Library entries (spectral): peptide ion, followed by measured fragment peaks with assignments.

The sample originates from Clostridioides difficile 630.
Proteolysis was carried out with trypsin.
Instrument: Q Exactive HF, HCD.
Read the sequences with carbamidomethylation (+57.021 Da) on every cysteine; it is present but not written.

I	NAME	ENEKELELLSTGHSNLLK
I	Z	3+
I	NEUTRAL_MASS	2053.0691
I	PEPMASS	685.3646
MZ, INTENSITY, label
102.056, 24, a1
110.072, 17, imm(H)
120.081, 7, 
129.103, 80, y1-H2O
130.087, 46, y1-NH3
132.081, 9, 
136.076, 47, 
147.113, 58, y1
159.092, 27, 
175.119, 17, 
187.088, 9, 
207.114, 9, 
215.140, 20, internal EL-CO
216.114, 23, 
226.083, 20, b2-H2O
240.135, 18, 
243.134, 36, internal EL
244.111, 67, 
260.197, 22, y2
338.098, 7, 
356.214, 23, y6++
359.028, 9, 
373.135, 7, b3
384.721, 8, y7++
430.090, 7, 
435.247, 26, y8++
478.764, 20, y9++
493.224, 10, 
535.308, 8, y10++
574.354, 32, y5
612.264, 25, b5-H2O
630.278, 7, b5
679.359, 16, p-H2O+++
679.696, 25, p-NH3+++
697.332, 33, 
711.417, 22, y6
712.410, 9, 
725.351, 19, b6-H2O
726.341, 7, b6-NH3
743.363, 16, b6
767.341, 7, 
768.457, 32, 
769.443, 18, 
793.398, 7, 
810.413, 32, 
854.391, 32, b7-H2O
869.485, 43, y8
872.397, 37, b7
882.370, 14, 
883.364, 26, 
884.351, 34, 
903.463, 9, 
938.509, 8, y9-H2O
939.483, 9, y9-NH3
950.460, 7, 
956.515, 100, y9
967.478, 24, b8-H2O
985.483, 37, b8
1012.417, 44, 
1013.406, 75, 
1052.567, 9, y10-NH3
1069.600, 35, y10
1125.491, 7, 
1126.483, 28, 
END
Posterior probability: 99%